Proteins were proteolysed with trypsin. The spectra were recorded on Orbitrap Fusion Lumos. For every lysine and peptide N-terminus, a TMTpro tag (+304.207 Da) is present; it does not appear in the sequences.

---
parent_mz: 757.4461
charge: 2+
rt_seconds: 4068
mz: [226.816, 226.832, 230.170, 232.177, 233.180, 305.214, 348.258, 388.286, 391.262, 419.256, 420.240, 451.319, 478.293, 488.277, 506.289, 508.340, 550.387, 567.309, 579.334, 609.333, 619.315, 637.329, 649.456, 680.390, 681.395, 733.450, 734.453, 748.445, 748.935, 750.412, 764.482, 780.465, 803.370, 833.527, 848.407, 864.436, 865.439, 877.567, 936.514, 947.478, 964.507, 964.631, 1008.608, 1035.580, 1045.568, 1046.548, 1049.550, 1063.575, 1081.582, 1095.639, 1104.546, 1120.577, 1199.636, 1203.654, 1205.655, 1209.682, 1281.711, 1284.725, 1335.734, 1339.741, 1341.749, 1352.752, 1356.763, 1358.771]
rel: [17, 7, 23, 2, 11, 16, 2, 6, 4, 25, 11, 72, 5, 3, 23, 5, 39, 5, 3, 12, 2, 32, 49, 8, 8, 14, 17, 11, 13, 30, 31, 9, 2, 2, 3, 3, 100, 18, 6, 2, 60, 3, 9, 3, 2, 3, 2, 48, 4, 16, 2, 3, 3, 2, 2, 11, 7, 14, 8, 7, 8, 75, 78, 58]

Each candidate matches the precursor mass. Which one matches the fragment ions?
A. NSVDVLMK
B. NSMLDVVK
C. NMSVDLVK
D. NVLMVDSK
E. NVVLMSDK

Pick B, NSMLDVVK.

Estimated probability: 99%
Annotated peaks: {"451.32": "y1", "550.39": "y2", "649.46": "y3", "764.48": "y4", "877.57": "y5", "1008.61": "y6", "1095.64": "y7", "419.26": "b1", "506.29": "b2", "637.33": "b3", "750.41": "b4", "865.44": "b5", "964.51": "b6", "1063.58": "b7", "488.28": "b2-H2O", "619.32": "b3-H2O", "848.41": "b5-NH3", "947.48": "b6-NH3", "1045.57": "b7-H2O", "1046.55": "b7-NH3", "391.26": "a1", "478.29": "a2", "609.33": "a3", "936.51": "a6", "1035.58": "a7", "748.45": "precursor-H2O^2+", "748.94": "precursor-NH3^2+", "305.21": "whole tag"}